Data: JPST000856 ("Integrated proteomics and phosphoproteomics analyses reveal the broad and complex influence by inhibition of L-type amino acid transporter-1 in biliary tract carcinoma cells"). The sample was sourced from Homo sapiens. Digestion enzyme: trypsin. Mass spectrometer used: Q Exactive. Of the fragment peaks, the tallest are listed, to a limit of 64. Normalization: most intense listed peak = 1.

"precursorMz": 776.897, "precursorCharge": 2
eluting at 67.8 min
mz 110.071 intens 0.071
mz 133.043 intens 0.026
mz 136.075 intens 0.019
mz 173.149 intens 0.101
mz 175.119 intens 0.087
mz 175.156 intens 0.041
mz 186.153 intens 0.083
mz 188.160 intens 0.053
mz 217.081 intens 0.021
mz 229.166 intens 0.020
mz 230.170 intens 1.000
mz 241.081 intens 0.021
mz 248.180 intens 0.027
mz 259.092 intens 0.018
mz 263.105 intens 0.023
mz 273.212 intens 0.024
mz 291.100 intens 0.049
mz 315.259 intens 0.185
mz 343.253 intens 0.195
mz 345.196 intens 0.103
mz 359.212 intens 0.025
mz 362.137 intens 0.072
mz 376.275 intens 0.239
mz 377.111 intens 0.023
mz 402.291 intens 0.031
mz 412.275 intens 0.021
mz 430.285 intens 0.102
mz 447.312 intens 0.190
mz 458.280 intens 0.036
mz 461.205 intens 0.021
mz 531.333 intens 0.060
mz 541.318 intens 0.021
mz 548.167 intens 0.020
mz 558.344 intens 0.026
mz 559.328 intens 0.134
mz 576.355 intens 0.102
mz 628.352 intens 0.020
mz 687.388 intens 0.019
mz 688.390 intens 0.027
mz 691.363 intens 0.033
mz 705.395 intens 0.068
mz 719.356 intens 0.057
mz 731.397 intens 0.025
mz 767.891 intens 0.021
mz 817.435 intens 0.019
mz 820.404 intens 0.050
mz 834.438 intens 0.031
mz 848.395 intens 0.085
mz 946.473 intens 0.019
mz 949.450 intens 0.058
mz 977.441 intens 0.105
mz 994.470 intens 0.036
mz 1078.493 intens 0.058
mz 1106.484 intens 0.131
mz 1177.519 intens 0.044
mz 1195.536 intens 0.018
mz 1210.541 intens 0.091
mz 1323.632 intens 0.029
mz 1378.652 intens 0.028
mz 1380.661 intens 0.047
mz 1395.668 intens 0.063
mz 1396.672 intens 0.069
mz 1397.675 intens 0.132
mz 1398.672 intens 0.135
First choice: [TMT6plex]-LSEC[Carbamidomethyl]EEQ[Deamidated]AK[TMT6plex] (confidence 99%)
Modified residues: a TMT 6/10/11-plex tag on the N-terminus, carbamidomethylation on C4, deamidation on Q7 and a TMT 6/10/11-plex tag on K9 | Elemental formula: C59[13C]8H111N13[15N]2O24S | Calculated mass: 1551.7856 Da | Intensity explained: 69% | Backbone bonds with an ion: 8 of 8 | Measured neutral mass: 1551.779 Da
Fragment annotation: 376.275 -> y1, 447.312 -> y2, 576.355 -> y3, 705.395 -> y4, 834.438 -> y5, 994.470 -> y6, 1210.541 -> y8, 343.253 -> b1, 430.285 -> b2, 559.328 -> b3, 719.356 -> b4, 848.395 -> b5, 977.441 -> b6, 1106.484 -> b7, 1177.519 -> b8, 558.344 -> y3-H2O, 687.388 -> y4-H2O, 412.275 -> b2-H2O, 541.318 -> b3-H2O, 315.259 -> a1, 402.291 -> a2, 531.333 -> a3, 691.363 -> a4, 820.404 -> a5, 949.450 -> a6, 1078.493 -> a7, 767.891 -> prec-H2O^2, 217.081 -> int(SE), 241.081 -> int(EE-H2O), 259.092 -> int(EE), 377.111 -> int(SEC[Carbamidomethyl]), 548.167 -> int(EC[Carbamidomethyl]EE), 133.043 -> immonium C(cam), 230.170 -> tag ion